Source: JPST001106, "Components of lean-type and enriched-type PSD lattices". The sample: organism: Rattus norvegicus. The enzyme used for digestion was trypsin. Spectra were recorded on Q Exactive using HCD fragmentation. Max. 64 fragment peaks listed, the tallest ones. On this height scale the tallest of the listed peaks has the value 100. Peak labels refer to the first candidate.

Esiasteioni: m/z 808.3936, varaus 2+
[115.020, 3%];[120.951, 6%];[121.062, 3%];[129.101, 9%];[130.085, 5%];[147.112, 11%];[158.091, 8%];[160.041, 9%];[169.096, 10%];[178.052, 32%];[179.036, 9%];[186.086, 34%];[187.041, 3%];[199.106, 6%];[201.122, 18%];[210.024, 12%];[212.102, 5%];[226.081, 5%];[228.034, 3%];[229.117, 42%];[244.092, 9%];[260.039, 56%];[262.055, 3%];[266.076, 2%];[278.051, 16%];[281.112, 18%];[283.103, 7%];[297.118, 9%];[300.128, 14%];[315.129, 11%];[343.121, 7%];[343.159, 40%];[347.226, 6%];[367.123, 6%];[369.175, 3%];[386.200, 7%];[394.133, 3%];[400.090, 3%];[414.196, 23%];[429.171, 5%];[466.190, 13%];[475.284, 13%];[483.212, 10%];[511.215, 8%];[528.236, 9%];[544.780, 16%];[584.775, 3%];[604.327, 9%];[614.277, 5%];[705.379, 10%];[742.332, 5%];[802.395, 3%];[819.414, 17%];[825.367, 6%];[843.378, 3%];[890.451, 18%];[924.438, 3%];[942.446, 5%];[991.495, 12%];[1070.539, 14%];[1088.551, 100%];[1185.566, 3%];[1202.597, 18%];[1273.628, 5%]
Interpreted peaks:
147.112,y1 +K
347.226,y3 +TV
475.284,y4 +Q
604.327,y5 +E
705.379,y6 +T
819.414,y7 +N
890.451,y8 +A
991.495,y9 +T
1088.551,y10 +P
544.780,y10(2+)
1202.597,y11 +N
1273.628,y12 +A
229.117,b2 +VE
343.159,b3 +N
414.196,b4 +A
528.236,b5 +N
129.101,y1-H2O
130.085,y1-NH3
802.395,y7-NH3
1070.539,y10-H2O
1185.566,y11-NH3
511.215,b5-NH3
201.122,a2
386.200,a4
158.091,internal NA-CO
186.086,internal NA
199.106,internal PT
212.102,internal NP
226.081,internal EN-H2O
244.092,internal EN
297.118,internal ENA-H2O
300.128,internal NAN
315.129,internal ENA
429.171,internal ENAN
614.277,internal PTANTE
Candidate sequences:
1) VENANPTANTEQTVK [99%]
Modifications: none | Theoretical neutral mass: 1614.7849 Da | Bond coverage: 12 of 14 | Precursor neutral mass: 1614.773 Da | Order not fixed by the main ion series: V1-E2, T13-V14